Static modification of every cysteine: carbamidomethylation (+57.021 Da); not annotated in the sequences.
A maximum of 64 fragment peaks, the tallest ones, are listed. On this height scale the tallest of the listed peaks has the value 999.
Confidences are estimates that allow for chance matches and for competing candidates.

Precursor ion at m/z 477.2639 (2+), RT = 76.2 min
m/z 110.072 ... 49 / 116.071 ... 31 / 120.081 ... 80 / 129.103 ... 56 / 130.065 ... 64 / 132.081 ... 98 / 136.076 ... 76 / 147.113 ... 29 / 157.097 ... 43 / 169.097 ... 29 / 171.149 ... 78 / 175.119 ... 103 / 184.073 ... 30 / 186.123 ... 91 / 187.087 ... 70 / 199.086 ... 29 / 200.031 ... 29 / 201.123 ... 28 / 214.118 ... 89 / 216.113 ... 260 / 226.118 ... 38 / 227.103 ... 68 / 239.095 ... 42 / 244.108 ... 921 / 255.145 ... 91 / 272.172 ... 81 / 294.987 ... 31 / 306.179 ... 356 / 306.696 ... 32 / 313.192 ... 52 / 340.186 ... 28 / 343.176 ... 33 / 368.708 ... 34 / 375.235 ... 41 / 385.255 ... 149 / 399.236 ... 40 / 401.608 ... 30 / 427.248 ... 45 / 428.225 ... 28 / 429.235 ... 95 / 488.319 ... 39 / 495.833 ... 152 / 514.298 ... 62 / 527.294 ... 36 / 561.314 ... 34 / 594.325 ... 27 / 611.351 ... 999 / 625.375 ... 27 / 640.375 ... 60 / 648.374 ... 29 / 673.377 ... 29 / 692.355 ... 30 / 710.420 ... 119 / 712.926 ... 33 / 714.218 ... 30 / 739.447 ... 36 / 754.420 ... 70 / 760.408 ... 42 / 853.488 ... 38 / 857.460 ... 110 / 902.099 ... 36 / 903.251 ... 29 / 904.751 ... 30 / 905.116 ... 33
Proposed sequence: GWVPEIPR, probability 99%
Modifications: none
Formula: C45H68N12O11
Mass error: +0.2 ppm
Explained intensity: 58%
Bonds covered: 6 of 7
Source protein: Threonine aldolase (A0A0F7STW1)
Position in protein: 374-381
Stretches of unproven order: G1-W2
Peaks accounted for:
- y1, 175.119
- a2, 216.113
- internal PE, 227.103
- b2, 244.108
- y2-17, 255.145
- y2, 272.172
- y5^2, 306.179
- internal PEI, 340.186
- b3, 343.176
- y3, 385.255
- y4, 514.298
- y5-17, 594.325
- y5, 611.351
- y6, 710.420

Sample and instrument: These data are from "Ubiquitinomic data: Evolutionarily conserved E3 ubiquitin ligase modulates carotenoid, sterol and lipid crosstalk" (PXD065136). Sample species: Phaffia rhodozyma. Sample conditions: strain: CBS 6938; material: cells; time: 12 h culture; extract: K-ε-GG ubiquitin remnant peptide enrichment. The protease used was trypsin. Precursors were fragmented using HCD; instrument: Q Exactive HF-X.